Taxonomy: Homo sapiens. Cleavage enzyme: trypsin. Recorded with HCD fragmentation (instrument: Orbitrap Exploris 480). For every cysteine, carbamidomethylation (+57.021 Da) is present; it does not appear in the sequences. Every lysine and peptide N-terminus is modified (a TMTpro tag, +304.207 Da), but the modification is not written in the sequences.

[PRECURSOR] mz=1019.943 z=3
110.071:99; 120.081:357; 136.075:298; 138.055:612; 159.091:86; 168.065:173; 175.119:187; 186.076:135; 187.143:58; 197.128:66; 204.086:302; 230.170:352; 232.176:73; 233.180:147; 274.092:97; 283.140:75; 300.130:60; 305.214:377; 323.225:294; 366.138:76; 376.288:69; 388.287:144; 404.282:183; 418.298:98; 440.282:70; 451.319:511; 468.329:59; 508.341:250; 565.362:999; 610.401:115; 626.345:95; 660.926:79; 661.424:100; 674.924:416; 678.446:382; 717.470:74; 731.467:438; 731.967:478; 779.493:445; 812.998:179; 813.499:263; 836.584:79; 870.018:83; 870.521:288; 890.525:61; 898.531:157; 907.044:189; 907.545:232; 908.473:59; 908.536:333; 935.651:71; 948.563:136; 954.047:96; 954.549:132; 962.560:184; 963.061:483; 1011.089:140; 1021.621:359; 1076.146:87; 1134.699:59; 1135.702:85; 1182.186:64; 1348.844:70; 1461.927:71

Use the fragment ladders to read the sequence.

Precursor m/z 1019.943, charge 3+, neutral mass 3056.807 Da.

For the y series, read from the C-terminus and start from water plus a proton (19.018):
y1 451.319: +432.301 = K(+304.21)
y2 508.341: +57.022 = G
y3 565.362: +57.021 = G
y4 678.446: +113.084 = L/I
y5 779.493: +101.047 = T
y6 908.536: +129.043 = E
y7 1021.621: +113.085 = L/I
y8 1134.699: +113.078 = L/I
What remains between the final y ion and the whole peptide (MH+)? 1923.12 = a gap, left open

Reading the b ions from the N-terminus, with a proton (1.007) as the start:
b1 404.282: +403.275 = V with the terminal +304.21
b2 836.584: +432.302 = K(+304.21)
b3 935.651: +99.067 = V
b ion 1348.844: +413.193 = a gap, left open
b ion 1461.927: +113.083 = L/I

Between the cleavages of b 1461.927 and y 1134.699, by the precursor mass: 462.20 = a gap, left open

These singly charged ions give only part of the sequence: VKV[gap 413.193]L[gap 462.20]LLETLGGK. L stands for leucine or isoleucine, which have the same mass.

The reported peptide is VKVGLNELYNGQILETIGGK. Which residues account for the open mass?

413.193: GLNE, 413.191 by calculation
462.20: YNGQ, 462.186 by calculation
The whole peptide comes to 3056.806 Da, against 3056.807 measured.

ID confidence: 0.99
Fragment assignments: immonium Y (136.08), int. NGQ (300.13), cleaved tag (305.21), a1 (376.29), b1 (404.28), y1 (451.32), b3++ (468.33), y2 (508.34), y3 (565.36), b6++ (610.40), y4-NH3 (661.42), b7++ (674.92), y4 (678.45), b8++ (731.47), b8++ 13C (731.97), y5 (779.49), b9++ (813.00), b9++ 13C (813.50), b2 (836.58), b10++ (870.02), y6-H2O (890.53), b11++ (898.53), y6 (908.54), b3 (935.65), b12-NH3++ (954.05), b12-NH3++ 13C (954.55), b12++ (962.56), y7 (1021.62), y8 (1134.70), b7 (1348.84), b8 (1461.93)